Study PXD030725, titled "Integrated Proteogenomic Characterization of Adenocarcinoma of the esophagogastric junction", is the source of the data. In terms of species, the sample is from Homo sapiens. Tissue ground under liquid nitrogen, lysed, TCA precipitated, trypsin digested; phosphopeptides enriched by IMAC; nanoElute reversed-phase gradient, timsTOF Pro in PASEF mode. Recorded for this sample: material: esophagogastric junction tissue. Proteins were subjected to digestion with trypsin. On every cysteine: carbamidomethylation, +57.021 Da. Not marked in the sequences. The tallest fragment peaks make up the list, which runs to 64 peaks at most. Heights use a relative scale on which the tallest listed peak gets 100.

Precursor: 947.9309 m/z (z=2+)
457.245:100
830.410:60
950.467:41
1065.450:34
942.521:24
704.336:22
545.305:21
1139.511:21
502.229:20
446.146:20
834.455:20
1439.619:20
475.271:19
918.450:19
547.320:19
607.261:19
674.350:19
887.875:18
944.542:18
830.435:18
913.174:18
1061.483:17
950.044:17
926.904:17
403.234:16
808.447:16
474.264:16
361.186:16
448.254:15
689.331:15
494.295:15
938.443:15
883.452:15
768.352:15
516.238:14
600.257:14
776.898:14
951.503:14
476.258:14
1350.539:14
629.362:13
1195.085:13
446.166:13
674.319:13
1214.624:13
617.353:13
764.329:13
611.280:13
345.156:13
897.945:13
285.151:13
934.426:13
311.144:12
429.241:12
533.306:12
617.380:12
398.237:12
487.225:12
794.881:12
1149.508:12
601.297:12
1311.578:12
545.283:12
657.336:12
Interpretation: AFAALAECCAPFEPGQR (very likely, 90%)
Mods: only the fixed ones
Molecular formula: C82H123N23O25S2
Precursor error: -1.6 ppm
Explained intensity: 28%
Backbone bonds with an ion: 7 of 16
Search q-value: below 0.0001
Neutral mass: 1893.847 Da
Residues whose order the peaks leave open: A1-A4, C9-A10, P11-E13, P14-R17
Peak assignments:
m/z 457.245: y4
m/z 830.410: y7
m/z 1061.483: y9
m/z 1350.539: y11
m/z 361.186: b4
m/z 474.264: b5
m/z 545.305: b6
m/z 674.350: b7
m/z 1065.450: b10
m/z 883.452: y8-H2O
m/z 403.234: internal FAAL